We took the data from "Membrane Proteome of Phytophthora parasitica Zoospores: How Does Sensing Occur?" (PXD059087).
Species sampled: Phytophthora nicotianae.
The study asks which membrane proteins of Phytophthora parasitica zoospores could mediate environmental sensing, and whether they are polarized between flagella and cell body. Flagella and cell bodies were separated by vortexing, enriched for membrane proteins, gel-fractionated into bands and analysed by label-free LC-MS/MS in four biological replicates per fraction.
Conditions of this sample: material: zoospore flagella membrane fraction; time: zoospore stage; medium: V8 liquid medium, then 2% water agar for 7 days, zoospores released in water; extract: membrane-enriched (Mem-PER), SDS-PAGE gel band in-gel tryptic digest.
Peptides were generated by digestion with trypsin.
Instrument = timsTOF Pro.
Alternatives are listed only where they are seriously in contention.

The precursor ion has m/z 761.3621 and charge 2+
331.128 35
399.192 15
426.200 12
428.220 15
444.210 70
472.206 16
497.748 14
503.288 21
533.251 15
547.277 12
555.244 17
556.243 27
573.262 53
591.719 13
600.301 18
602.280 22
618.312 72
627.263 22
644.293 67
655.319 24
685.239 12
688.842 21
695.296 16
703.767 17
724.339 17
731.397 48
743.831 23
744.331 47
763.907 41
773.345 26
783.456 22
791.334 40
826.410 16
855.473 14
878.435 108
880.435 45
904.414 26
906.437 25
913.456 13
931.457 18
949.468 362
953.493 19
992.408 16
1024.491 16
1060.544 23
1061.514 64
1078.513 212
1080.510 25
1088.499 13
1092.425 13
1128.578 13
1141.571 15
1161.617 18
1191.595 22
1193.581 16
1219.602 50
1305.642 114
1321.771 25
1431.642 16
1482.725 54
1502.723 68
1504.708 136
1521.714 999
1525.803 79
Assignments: {"y5": 503.29, "y6": 618.31, "y7": 731.40, "y8": 878.44, "y9": 949.47, "y10": 1078.51, "y11": 1191.60, "y12": 1305.64, "b3": 331.13, "b4": 444.21, "b5": 573.26, "b6": 644.29, "b7": 791.33, "b8": 904.41, "y6-18": 600.30, "y9-18": 931.46, "b4-18": 426.20, "b5-18": 555.24, "b6-17": 627.26, "p": 1521.71, "internal NLEA": 428.22, "internal DNLE": 472.21}
Proposed peptide: TDNLEAM(ox)LN(deam)GGLEK 0.98
Modifications: oxidation on M7 and deamidation on N9
Theoretical neutral mass: 1520.7028 Da
Precursor error: +4.5 ppm
Explained intensity: 67%
Order not shown by the fragments: T1-D2, G10-K14